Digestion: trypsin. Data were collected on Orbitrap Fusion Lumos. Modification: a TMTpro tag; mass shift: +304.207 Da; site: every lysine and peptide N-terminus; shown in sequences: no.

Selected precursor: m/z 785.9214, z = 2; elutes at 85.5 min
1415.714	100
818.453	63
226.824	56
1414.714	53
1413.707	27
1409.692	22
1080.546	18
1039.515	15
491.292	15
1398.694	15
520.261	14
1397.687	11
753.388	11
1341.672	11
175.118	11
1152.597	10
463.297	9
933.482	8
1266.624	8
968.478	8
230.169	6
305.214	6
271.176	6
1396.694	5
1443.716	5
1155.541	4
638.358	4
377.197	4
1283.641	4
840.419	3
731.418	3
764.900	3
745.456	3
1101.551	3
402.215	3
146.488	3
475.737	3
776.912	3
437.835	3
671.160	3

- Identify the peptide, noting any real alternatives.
  WFDSQALMLR (confidence 99%)

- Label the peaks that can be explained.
  175.118,y1+
731.418,y6+
818.453,y7+
933.482,y8+
1080.546,y9+
491.292,b1+
638.358,b2+
753.388,b3+
840.419,b4+
968.478,b5+
1039.515,b6+
1152.597,b7+
1283.641,b8+
271.176,y2-NH3+
402.215,y3-NH3+
1266.624,b8-NH3+
463.297,a1+
776.912,p-H2O++
305.214,intact tag

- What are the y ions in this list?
  y1, y6, y7, y8 and y9.